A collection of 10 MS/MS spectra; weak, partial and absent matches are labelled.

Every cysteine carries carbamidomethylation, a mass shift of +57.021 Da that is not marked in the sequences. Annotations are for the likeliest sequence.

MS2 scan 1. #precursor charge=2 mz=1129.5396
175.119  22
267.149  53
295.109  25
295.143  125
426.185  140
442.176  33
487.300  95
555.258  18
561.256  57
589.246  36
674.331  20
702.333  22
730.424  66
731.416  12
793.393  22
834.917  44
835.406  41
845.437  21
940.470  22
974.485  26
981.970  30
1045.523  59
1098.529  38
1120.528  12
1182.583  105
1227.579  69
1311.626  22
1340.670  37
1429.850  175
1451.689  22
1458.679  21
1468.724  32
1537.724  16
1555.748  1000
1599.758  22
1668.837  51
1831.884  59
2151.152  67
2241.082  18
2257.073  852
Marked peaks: 175.119 = y1+ +R, 487.300 = y4+ +LQA, 730.424 = y6+ +KD, 845.437 = y7+ +D, 974.485 = y8+ +E, 1045.523 = y9+ +A, 1182.583 = y10+ +H, 1311.626 = y11+ +E, 1458.679 = y12+ +F, 1555.748 = y13+ +P, 1668.837 = y14+ +L, 834.917 = y14++, 1831.884 = y15+ +Y, 981.970 = y16++ +M, 295.143 = b2+ +FF, 426.185 = b3+ +M, 589.246 = b4+ +Y, 702.333 = b5+ +L, 1537.724 = y13-H2O+, 267.149 = a2+, 561.256 = a4+, 674.331 = a5+, 1120.528 = precursor-NH3++, 2257.073 = precursor+, 295.109 = int(MY), 442.176 = int(FMY), 555.258 = int(FMYL)
Candidates:
1) FFMYLPFEHAEDKDLQAR picked at isotope +1 [99%]

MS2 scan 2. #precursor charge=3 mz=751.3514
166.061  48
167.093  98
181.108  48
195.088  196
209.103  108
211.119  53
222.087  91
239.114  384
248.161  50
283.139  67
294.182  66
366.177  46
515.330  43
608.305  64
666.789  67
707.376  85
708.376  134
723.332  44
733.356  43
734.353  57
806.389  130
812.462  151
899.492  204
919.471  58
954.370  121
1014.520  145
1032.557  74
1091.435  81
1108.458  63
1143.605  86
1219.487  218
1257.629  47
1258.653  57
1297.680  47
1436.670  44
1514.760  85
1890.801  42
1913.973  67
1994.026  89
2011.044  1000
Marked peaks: 248.161 = y2+ +TK, 806.389 = y8+, 919.471 = y9+ +L, 1032.557 = y10+ +L, 1297.680 = y12+ +HQ, 209.103 = b2+ +HA, 954.370 = b8+, 1091.435 = b9+ +H, 1219.487 = b10+ +Q, 666.789 = b11++ +L, 723.332 = b12++ +L, 1890.801 = b17+, 366.177 = y7-H2O++, 1143.605 = y11-NH3+, 181.108 = a2+
Candidates:
1) HAECENNVHQLLGGDTDLTK picked at isotope +1 [90%]

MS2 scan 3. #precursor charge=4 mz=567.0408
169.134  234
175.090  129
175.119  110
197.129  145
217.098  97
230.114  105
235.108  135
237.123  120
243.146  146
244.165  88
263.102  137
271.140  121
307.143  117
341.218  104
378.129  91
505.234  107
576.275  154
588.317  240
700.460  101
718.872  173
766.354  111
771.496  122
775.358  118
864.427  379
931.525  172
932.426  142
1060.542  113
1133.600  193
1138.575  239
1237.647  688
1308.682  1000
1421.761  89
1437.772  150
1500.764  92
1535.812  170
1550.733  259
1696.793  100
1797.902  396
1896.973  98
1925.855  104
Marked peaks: 244.165 = y2+ +PK, 341.218 = y3+ +P, 1138.575 = y10+, 1237.647 = y11+ +V, 1308.682 = y12+ +A, 1421.761 = y13+ +L, 271.140 = b3+ +NGV, 243.146 = a3+, 378.129 = int(FDN[Deamidated])
Candidates:
1) NGVPVFDN[Deamidated]LAVNRPCVNGPPK [35%]
2) N[Deamidated]GVPVFDNLAVNRPCVNGPPK [10%]
Same sequence; the site is what is uncertain.

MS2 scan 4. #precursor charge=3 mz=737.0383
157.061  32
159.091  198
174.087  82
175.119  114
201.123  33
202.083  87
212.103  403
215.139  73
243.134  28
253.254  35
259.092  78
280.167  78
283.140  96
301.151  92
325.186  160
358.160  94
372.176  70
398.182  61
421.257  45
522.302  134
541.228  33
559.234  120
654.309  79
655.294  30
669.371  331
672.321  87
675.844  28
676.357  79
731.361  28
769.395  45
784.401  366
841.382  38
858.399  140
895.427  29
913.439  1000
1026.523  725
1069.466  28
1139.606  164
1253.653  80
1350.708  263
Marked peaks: 175.119 = y1+ +R, 421.257 = y3+ +FV, 522.302 = y4+ +T, 669.371 = y5+ +F, 784.401 = y6+ +D, 913.439 = y7+ +E, 1026.523 = y8+ +I, 1139.606 = y9+ +I, 1253.653 = y10+ +N, 1350.708 = y11+ +P, 202.083 = b2+ +NS, 301.151 = b3+ +V, 559.234 = b5+ +EE, 672.321 = b6+ +I, 858.399 = b7+ +W, 895.427 = y7-H2O+, 283.140 = b3-H2O+, 541.228 = b5-H2O+, 654.309 = b6-H2O+, 655.294 = b6-NH3+, 841.382 = b7-NH3+, 174.087 = a2+, 212.103 = int(PN), 215.139 = int(EI-CO), 243.134 = int(EI), 259.092 = int(EE), 325.186 = int(PNI), 358.160 = int(VEE), 372.176 = int(EEI), 398.182 = int(WPN), 159.091 = W immonium
Candidates:
1) NSVEEIWPNIIEDFTFVR picked at isotope +1 [99%]

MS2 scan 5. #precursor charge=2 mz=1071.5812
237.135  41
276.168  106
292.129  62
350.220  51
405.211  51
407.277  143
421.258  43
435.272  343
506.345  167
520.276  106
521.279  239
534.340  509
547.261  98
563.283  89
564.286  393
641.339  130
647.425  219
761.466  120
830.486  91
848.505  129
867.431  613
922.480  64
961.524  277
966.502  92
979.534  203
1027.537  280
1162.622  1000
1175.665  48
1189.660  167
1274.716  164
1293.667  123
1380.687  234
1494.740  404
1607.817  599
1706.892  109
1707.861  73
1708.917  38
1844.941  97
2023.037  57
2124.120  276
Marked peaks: 276.168 = y2+ +TR, 405.211 = y3+ +E, 641.339 = y5+ +HV, 867.431 = y7+ +PE, 966.502 = y8+ +V, 1162.622 = y10+ +PV, 1293.667 = y11+ +M, 1380.687 = y12+ +S, 1494.740 = y13+ +N, 1607.817 = y14+ +L, 1706.892 = y15+ +V, 922.480 = y16++ +H, 435.272 = b4+, 534.340 = b5+ +V, 647.425 = b6+ +L, 761.466 = b7+ +N, 848.505 = b8+ +S, 979.534 = b9+ +M, 1175.665 = b11+ +PV, 1274.716 = b12+ +V, 830.486 = b8-H2O+, 961.524 = b9-H2O+, 407.277 = a4+, 506.345 = a5+, 237.135 = int(HV), 350.220 = int(LHV), 421.258 = int(ALHV)
Candidates:
1) LALHVLNSMPVVPEHVETR picked at isotope +1 [99%]

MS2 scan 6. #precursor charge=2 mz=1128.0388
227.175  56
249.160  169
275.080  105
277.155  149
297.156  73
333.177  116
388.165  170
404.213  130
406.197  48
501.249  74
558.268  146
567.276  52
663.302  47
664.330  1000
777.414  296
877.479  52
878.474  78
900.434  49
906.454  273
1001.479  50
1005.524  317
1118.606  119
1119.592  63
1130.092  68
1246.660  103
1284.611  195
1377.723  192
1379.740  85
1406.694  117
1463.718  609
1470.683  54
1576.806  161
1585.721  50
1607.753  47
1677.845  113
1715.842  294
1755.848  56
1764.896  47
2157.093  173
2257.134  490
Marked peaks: 1001.479 = y10+, 1284.611 = y12+ +PW, 275.080 = b2+ +[Carbamyl]-AC, 388.165 = b3+ +I, 501.249 = b4+ +I, 558.268 = b5+ +G
Candidates:
1) [Carbamyl]-ACIIGLDGGAPWTSAGHACAVK [40%]

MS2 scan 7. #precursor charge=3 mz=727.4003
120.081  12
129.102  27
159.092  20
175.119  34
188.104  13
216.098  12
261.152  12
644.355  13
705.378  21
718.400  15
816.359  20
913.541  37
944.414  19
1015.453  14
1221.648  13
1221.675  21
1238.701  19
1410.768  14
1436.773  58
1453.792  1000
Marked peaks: no ion series assigned
Candidates: unassigned

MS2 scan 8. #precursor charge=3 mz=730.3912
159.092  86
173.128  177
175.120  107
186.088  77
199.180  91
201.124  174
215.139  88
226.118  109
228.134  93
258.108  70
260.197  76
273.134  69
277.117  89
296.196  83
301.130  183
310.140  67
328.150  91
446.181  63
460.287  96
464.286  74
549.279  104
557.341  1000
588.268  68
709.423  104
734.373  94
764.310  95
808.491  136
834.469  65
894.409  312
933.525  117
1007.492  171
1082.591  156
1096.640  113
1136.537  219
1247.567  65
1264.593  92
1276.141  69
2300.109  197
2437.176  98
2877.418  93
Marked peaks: 260.197 = y2+ +LK, 734.373 = y6+, 894.409 = y7+ +C, 1007.492 = y8+ +L, 1136.537 = y9+ +E, 1264.593 = y10+ +Q, 201.124 = b2+ +VT, 1247.567 = y10-NH3+, 296.196 = b3-H2O+, 709.423 = b7-H2O+, 808.491 = b8-H2O+, 173.128 = a2+
Candidates:
1) VTLAQLTVVQELCDMDLLK [40%]

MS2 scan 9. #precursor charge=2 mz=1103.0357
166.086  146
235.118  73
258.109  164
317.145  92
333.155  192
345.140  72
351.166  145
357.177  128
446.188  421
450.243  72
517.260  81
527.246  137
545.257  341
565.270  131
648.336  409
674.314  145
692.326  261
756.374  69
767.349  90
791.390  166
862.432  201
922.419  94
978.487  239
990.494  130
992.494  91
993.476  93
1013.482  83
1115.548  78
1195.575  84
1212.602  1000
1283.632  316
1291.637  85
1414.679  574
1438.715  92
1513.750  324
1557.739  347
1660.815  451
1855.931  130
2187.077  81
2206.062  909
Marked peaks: 166.086 = y1+ +F, 351.166 = y3+ +QG, 648.336 = y6+ +PSI, 978.487 = y9+ +SKD, 1115.548 = y10+ +H, 1212.602 = y11+ +P, 1283.632 = y12+ +A, 1414.679 = y13+ +M, 1513.750 = y14+ +V, 1660.815 = y15+ +F, 317.145 = b3+ +TSQ, 446.188 = b4+ +E, 545.257 = b5+ +V, 692.326 = b6+ +F, 791.390 = b7+ +V, 993.476 = b9+ +MA, 1557.739 = b14+, 333.155 = y3-H2O+, 1195.575 = y11-NH3+, 527.246 = b5-H2O+, 674.314 = b6-H2O+, 517.260 = a5+, 235.118 = int(PH), 258.109 = int(QE), 345.140 = int(SQE), 357.177 = int(QEV), 450.243 = int(PHSK), 565.270 = int(PHSKD)
Candidates:
1) TSQEVFVMAPHSKDPSIQGF [99%]

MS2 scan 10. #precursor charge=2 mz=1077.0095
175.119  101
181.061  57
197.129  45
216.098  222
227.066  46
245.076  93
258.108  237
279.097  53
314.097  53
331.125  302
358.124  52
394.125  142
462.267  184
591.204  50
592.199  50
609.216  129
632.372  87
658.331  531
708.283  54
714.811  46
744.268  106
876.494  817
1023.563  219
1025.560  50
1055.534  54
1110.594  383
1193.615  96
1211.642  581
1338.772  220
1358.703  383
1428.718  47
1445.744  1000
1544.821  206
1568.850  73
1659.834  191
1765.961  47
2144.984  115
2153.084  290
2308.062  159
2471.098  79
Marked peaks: 175.119 = y1+ +R, 462.267 = y4+ +SVT, 632.372 = y6+ +GI, 876.494 = y8+ +PF, 1023.563 = y9+ +F, 1110.594 = y10+ +S, 1211.642 = y11+ +T, 1358.703 = y12+ +F, 1445.744 = y13+ +S, 1544.821 = y14+ +V, 1659.834 = y15+ +D, 216.098 = b2+ +SQ, 331.125 = b3+ +D, 609.216 = b5+ +YD, 708.283 = b6+ +V, 1428.718 = y13-NH3+, 314.097 = b3-NH3+, 591.204 = b5-H2O+, 279.097 = int(DY), 394.125 = int(DYD)
Candidates:
1) SQDYDVSFTSFPFGISVTR [99%]

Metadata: Species sampled: Nematostella vectensis. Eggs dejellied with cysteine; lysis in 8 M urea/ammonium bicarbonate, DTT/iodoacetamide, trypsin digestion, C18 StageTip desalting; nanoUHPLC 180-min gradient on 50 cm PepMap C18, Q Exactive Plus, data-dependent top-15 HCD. Digestion was done with trypsin. Peaks come from MaxQuant's processed lists, in which most multiply charged fragments are given as 1+.